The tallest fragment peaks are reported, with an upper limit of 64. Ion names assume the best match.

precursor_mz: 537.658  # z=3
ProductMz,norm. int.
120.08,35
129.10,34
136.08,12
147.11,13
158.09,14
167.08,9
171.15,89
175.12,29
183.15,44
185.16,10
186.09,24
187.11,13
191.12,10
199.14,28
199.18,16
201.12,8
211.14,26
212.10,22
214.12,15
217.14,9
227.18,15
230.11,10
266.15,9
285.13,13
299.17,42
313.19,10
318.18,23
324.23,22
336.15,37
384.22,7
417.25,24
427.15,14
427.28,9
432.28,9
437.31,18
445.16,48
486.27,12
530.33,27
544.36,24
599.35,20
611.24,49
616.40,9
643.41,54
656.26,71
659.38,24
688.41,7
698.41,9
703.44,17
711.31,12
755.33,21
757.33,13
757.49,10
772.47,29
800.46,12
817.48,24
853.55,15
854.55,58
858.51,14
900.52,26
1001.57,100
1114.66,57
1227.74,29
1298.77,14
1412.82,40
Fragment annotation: {"y1-NH3": 158.09, "a2": 171.15, "y1": 175.12, "b2": 199.14, "internal NAL": 299.17, "b3": 313.19, "b4": 384.22, "y4": 544.36, "y5": 659.38, "y6": 772.47, "y7": 900.52, "y8": 1001.57, "y9": 1114.66, "y10": 1227.74, "y11": 1298.77, "y12": 1412.82}
Putative peptide: VVNALLTQIDQIKR
Match probability: 99%
Runners-up: -
Modified residues: none
Elemental formula: C71H127N21O21
Theoretical neutral mass: 1609.9515 Da
Explained intensity: 36%
Backbone bonds with an ion: 10 of 13
Protein match: Pachytene checkpoint protein 2 homolog (NEMVEDRAFT_v1g139090, A7SZE7)
Residues: 271-284

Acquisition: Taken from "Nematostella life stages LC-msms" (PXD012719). The sample originates from Nematostella vectensis. Cleavage enzyme: trypsin. What were the spectra measured on? Q Exactive. Where isotope peaks gave a fragment's charge, it was converted to its singly charged m/z.